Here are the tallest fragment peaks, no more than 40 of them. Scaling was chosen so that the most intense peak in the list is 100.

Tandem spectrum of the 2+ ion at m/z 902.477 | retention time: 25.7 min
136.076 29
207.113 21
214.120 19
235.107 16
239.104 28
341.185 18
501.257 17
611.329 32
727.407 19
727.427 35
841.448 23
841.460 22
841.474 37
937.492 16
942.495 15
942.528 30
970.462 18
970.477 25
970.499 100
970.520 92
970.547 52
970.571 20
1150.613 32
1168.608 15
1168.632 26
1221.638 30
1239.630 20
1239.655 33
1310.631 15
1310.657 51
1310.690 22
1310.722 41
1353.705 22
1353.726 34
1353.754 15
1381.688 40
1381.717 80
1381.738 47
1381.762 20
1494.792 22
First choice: NVMRIINEPTAAAIAYG
Match confidence: confident
Formula: C79H130N22O24S | Matched intensity: 49% | Backbone bonds with an ion: 11 of 16 | Residues the ladder does not order: N1-V2, M3-R4, P9-T10, Y16-G17
Fragment annotation:
| m/z | ion |
|---|---|
| 239.104 | y2 |
| 214.120 | b2 |
| 501.257 | b4 |
| 727.427 | b6 |
| 841.474 | b7 |
| 970.520 | b8 |
| 1168.608 | b10 |
| 1239.655 | b11 |
| 1310.690 | b12 |
| 1381.717 | b13 |
| 1494.792 | b14 |
| 1150.613 | b10-H2O |
| 1221.638 | b11-H2O |
| 611.329 | b11-H2O^2 |
| 1353.726 | a13 |
| 207.113 | internal-AY-CO |
| 235.107 | internal-AY |
| 341.185 | internal-PTAA |
| 136.076 | immonium Y |

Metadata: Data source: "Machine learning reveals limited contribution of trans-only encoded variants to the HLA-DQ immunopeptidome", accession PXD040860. Organism(s): Homo sapiens. Experimental condition: run type: fraction series; strain: IHW09090; material: HLA-homozygous B lymphoblastoid cells; medium: RPMI with 15% fetal bovine serum and sodium pyruvate; extract: HLA-DQ-bound peptides (SPVL3 antibody affinity eluate); fraction: RP-HPLC fraction 23. A protease was not used on the sample before the peptides were measured. These spectra were measured on TripleTOF 5600.